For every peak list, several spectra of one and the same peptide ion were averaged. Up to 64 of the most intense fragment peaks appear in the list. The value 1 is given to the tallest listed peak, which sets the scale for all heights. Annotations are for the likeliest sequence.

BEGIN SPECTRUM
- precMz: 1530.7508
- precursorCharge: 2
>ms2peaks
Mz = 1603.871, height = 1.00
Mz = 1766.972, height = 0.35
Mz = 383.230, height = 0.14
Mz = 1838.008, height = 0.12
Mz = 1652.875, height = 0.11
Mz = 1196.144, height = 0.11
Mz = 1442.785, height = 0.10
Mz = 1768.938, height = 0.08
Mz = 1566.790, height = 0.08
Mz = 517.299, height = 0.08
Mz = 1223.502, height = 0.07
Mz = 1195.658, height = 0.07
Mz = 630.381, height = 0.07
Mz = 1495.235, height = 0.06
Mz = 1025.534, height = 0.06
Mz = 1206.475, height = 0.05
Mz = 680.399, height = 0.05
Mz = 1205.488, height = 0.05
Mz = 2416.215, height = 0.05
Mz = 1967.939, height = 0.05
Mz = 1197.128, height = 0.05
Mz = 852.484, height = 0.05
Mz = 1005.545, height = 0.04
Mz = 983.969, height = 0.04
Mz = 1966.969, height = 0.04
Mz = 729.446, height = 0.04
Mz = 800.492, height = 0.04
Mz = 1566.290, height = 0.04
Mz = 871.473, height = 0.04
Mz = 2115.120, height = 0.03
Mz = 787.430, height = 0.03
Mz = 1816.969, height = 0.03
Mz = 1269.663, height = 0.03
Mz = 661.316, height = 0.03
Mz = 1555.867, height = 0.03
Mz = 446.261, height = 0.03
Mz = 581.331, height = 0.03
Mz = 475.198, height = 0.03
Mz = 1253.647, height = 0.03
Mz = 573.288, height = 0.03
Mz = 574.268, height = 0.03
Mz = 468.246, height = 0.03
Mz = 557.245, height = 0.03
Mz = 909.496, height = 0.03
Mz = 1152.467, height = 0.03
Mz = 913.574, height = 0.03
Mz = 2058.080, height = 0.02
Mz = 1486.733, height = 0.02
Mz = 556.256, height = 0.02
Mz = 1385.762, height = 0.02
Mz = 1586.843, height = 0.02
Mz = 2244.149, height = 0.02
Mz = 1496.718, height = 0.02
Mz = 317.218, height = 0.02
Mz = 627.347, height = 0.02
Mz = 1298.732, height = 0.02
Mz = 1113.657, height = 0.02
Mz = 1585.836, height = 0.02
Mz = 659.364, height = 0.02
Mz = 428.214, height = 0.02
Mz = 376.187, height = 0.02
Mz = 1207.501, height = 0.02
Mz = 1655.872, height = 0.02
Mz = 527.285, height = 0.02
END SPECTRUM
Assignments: 317.218 (y3+) | 517.299 (y5+) | 800.492 (y8+) | 1838.008 (y19+) | 475.198 (b5+) | 574.268 (b6+) | 1152.467 (b12+) | 1223.502 (b13+) | 556.256 (b6-H2O+) | 557.245 (b6-NH3+) | 1205.488 (b13-H2O+) | 1206.475 (b13-NH3+)
Interpretation: GMNTAVGDEGGYAPNLGSNAEALAVIAEAVKA
How sure: toss-up

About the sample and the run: The sample was prepared from Escherichia coli. Fragmented using HCD.